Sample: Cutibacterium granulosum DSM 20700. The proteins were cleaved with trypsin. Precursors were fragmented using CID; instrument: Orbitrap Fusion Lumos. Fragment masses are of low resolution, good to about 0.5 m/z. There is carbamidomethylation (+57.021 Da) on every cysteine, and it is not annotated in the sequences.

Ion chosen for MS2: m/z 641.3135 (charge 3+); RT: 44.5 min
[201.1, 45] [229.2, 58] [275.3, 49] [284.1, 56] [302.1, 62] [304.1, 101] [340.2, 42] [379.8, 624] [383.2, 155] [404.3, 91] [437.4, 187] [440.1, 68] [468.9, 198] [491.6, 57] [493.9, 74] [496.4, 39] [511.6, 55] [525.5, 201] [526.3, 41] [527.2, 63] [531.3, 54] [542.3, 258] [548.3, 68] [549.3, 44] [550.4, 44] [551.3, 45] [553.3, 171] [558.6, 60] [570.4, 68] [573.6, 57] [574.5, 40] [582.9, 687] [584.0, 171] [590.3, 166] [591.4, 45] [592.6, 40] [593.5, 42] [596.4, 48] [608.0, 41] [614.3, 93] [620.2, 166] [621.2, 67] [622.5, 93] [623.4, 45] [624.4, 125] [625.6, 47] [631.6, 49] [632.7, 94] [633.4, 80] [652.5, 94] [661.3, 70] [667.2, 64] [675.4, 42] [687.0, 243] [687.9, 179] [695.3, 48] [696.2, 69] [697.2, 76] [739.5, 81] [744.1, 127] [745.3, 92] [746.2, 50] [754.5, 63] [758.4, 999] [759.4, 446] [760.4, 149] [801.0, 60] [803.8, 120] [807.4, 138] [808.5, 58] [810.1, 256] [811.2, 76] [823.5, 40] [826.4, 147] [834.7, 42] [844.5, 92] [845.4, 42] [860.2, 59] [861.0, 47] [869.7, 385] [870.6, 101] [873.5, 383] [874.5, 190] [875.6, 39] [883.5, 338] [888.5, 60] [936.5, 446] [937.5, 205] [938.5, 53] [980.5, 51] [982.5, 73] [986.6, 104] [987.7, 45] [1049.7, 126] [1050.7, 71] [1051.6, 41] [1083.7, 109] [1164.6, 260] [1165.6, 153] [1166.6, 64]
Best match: AIAAEHDVEIDPAWEAGK (99%)
Molecular formula: C85H128N22O29
Precursor mass error: -1.6 ppm
Matched intensity: 52%
Bond coverage: 10 of 17
Protein match: Lysine--tRNA ligase (lysS, A0A9X5LT51)
Residues: 344-361
Neutral mass: 1920.919 Da
Order taken from the database: A1-I2, A3-D7, W14-E15, A16-G17
Interpreted peaks: {"275.3": "y3 +AGK", "590.3": "y5 +WE", "661.3": "y6 +A", "758.4": "y7 +P", "379.8": "y7++", "873.5": "y8 +D", "437.4": "y8++", "986.6": "y9 +I", "493.9": "y9++", "608.0": "y11++ +VE", "869.7": "y16++", "807.4": "b8", "936.5": "b9 +E", "468.9": "b9++", "1049.7": "b10 +I", "525.5": "b10++", "1164.6": "b11 +D", "582.9": "b11++", "888.5": "b17++", "622.5": "b12-H2O++", "404.3": "y4 or b8++", "591.4": "y5 iso1", "759.4": "y7 iso1", "808.5": "b8 iso1", "874.5": "y8 iso1", "937.5": "b9 iso1", "987.7": "y9 iso1", "1050.7": "b10 iso1", "1165.6": "b11 iso1"}